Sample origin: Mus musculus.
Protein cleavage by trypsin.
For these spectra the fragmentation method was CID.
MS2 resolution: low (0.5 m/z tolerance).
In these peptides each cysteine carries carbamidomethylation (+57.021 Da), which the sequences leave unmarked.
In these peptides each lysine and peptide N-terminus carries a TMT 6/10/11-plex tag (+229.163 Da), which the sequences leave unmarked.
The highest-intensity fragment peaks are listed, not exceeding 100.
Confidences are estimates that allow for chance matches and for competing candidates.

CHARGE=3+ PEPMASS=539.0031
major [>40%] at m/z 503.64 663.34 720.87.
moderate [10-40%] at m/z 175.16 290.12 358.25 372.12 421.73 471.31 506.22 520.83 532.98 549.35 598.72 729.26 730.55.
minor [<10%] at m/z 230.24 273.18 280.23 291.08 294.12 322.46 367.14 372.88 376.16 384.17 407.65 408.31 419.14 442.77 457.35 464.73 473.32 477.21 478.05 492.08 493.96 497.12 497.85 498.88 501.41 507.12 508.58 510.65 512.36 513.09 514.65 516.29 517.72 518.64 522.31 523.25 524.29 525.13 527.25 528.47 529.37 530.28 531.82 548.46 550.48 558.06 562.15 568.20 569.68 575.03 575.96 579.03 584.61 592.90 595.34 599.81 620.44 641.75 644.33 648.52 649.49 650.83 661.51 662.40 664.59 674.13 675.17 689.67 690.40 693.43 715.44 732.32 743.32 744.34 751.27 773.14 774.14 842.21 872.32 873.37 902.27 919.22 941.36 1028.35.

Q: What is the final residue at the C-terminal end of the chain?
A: Arginine, symbol R.

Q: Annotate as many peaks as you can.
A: 175.16: y1, 290.12: y2, 575.03: y5, 674.13: y6, 773.14: y7, 872.32: y8, 1028.35: y10, 294.12: b1++, 372.12: b3++, 421.73: b4++, 471.31: b5++, 520.83: b6++, 549.35: b7++, 598.72: b8++, 663.34: b9++, 720.87: b10++, 506.22: y10-NH3++ or y10-H2O++, 532.98: p-H2O+++, 575.96: y5 iso1, 675.17: y6 iso1, 774.14: y7 iso1, 873.37: y8 iso1

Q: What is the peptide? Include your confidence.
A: KGVVVVGVEDR
Est. probability: 99%

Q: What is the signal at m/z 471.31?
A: m/z 471.31: b5++, the first 5 residues (KGVVV), charge 2+.

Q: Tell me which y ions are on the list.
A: y1, y2, y5, y6, y7, y8 and y10.

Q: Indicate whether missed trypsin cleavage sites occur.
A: 1, C-terminal to K1.